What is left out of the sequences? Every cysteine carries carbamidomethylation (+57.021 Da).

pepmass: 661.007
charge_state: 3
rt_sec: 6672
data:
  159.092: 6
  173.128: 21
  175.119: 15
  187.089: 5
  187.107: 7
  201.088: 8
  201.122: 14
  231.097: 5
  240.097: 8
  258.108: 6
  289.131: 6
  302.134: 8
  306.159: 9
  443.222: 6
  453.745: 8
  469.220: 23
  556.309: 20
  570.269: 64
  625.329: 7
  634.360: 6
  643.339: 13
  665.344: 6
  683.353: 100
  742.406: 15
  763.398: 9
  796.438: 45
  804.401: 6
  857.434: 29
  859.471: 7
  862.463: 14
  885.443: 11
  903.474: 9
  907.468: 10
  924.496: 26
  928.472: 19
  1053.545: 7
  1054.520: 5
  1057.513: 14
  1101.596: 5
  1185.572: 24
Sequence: KQDALSVDAEQILTYMR, 99%
Modifications: none; Elemental formula: C85H141N23O29S; Monoisotopic mass: 1979.9986 Da; Matched intensity: 86%; Protein: RNA-binding protein (BATR1942_03150, A0ABM5LUR0); Protein positions: 214-230; Observed mass: 1979.999 Da; Residues the ladder does not order: K1-A4
Peak labels:
| m/z | ion |
|---|---|
| 175.119 | y1 |
| 306.159 | y2 |
| 469.220 | y3 |
| 570.269 | y4 |
| 683.353 | y5 |
| 796.438 | y6 |
| 924.496 | y7 |
| 1053.545 | y8 |
| 443.222 | b4 |
| 556.309 | b5 |
| 643.339 | b6 |
| 742.406 | b7 |
| 857.434 | b8 |
| 928.472 | b9 |
| 1057.513 | b10 |
| 1185.572 | b11 |
| 289.131 | y2-NH3 |
| 665.344 | y5-H2O |
| 907.468 | y7-NH3 |
| 453.745 | y7-H2O^2 |
| 625.329 | b6-H2O |
| 173.128 | internal LS-CO |
| 187.107 | internal SV |
| 201.088 | internal AE |
| 201.122 | internal LS |
| 240.097 | internal EQ-H2O |
| 258.108 | internal EQ |
| 302.134 | internal SVD |

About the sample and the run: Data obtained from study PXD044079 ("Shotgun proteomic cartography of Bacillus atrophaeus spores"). Sample organism: Bacillus atrophaeus ATCC 9372. Sample details: strain: ATCC 9372; material: spores; extract: SDS-PAGE single band, trypsin digest. Peptides were produced with trypsin as the protease. Data acquired on Q Exactive HF.